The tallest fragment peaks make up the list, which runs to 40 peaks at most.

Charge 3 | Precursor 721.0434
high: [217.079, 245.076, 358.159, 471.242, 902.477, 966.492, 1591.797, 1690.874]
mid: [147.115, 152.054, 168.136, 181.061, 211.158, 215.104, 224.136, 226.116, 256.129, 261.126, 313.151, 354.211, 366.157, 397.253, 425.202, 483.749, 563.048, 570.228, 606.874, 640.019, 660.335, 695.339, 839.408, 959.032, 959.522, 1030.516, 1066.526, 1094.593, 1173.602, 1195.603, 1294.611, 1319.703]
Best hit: DELIVGSQPQKPEDIDHLK
Assignment confidence: 0.99
Precursor mass error: +1.0 ppm
Explained intensity: 69%
Bonds covered: 9 of 18
Annotation:
| m/z | ion |
|---|---|
| 147.115 | y1 |
| 397.253 | y3 |
| 966.492 | y8 |
| 483.749 | y8(2+) |
| 1094.593 | y9 |
| 1319.703 | y11 |
| 1591.797 | y14 |
| 1690.874 | y15 |
| 902.477 | y16(2+) |
| 959.032 | y17(2+) |
| 245.076 | b2 |
| 358.159 | b3 |
| 471.242 | b4 |
| 217.079 | a2 |
| 313.151 | internal SQP |
| 354.211 | internal PQK |
| 695.339 | internal PQKPED |

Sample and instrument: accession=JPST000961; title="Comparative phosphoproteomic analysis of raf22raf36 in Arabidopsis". The sample was taken from Arabidopsis thaliana. For digestion, trypsin was used. Instrument used: TripleTOF 5600.